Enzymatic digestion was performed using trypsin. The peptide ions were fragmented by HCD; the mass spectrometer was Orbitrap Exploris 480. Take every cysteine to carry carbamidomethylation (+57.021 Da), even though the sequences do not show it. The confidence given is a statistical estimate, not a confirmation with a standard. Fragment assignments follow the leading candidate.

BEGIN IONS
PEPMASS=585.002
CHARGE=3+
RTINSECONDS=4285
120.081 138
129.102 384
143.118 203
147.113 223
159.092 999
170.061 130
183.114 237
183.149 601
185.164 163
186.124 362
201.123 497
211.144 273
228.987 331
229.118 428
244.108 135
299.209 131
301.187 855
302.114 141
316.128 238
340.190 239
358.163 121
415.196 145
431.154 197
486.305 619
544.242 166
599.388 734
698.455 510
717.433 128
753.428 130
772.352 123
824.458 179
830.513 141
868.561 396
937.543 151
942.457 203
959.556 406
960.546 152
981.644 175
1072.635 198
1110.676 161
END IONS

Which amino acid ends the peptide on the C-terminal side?
Lysine, symbol K.

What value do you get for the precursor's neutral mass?
1751.984 Da, i.e. (m/z − 1.00728) × 3.

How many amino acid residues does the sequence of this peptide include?
Residue count: 16.

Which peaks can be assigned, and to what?
147.113 [y(1)] | 301.187 [y(3)] | 486.305 [y(5)] | 599.388 [y(6)] | 698.455 [y(7)] | 868.561 [y(9)] | 981.644 [y(10)] | 229.118 [b(2)] | 415.196 [b(3)] | 544.242 [b(4)] | 772.352 [b(6)] | 942.457 [b(8)] | 129.102 [y(1)-H2O] | 186.124 [y(2)-H2O] | 201.123 [a(2)] | 299.209 [int IGK] | 302.114 [int DW] | 316.128 [int WE] | 358.163 [int EVE] | 431.154 [int DWE] | 159.092 [imm W]

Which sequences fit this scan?
LDWEVELGIVIGKPGK
ID confidence: almost certain
Other contenders: -

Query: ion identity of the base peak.
Assignment for m/z 159.092: imm W, i.e. the immonium ion of tryptophan.

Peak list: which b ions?
b2, b3, b4, b6 and b8.

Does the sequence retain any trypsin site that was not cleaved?
None were missed.

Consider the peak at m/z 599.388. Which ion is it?
m/z 599.388, ion y(6), the last 6 residues (IGKPGK), charge 1+.